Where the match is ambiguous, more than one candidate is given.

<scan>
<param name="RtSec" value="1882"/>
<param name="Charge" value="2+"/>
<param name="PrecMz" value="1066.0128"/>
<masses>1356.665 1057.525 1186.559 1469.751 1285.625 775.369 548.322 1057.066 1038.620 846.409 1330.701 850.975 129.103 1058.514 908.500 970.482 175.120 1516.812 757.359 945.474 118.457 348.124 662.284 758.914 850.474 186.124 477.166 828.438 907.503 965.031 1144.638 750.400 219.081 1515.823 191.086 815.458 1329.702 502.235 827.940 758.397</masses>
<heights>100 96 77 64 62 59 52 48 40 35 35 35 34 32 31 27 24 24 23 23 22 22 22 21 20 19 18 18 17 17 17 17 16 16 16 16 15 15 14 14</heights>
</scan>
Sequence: SMEEGKLAVESGYW(+15.99)PLYR, probability 90%
Calculated monoisotopic mass: 2130.0092 Da
Share of listed intensity explained: 63%
Bonds covered: 12 of 17
Organism: Nitratidesulfovibrio vulgaris
Fragment annotation: y1 at 175.12; y4 at 548.32; y5 at 750.40; y7 at 970.48; y8 at 1057.53; y9 at 1186.56; y10 at 1285.63; y11 at 1356.67; y12 at 1469.75; y14 2+ at 827.94; b2 at 219.08; b3 at 348.12; b4 at 477.17; b6 at 662.28; b7 at 775.37; b8 at 846.41; b9 at 945.47; b7-H2O at 757.36; a2 at 191.09; internal GK at 186.12; y14 2+ M+1 at 828.44

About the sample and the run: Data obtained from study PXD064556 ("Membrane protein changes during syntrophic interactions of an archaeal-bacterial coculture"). Organisms in this study: Nitratidesulfovibrio vulgaris str. Hildenborough and Methanococcus maripaludis S2. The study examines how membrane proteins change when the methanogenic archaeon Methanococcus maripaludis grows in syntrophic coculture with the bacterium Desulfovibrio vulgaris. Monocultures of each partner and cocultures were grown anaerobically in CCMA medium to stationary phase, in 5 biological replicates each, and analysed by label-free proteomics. Sample details: material: whole cells; medium: CCMA medium, anaerobic, 37 °C; time: stationary phase. The digesting enzyme was trypsin. Spectra were recorded on Orbitrap Exploris 480 using HCD fragmentation.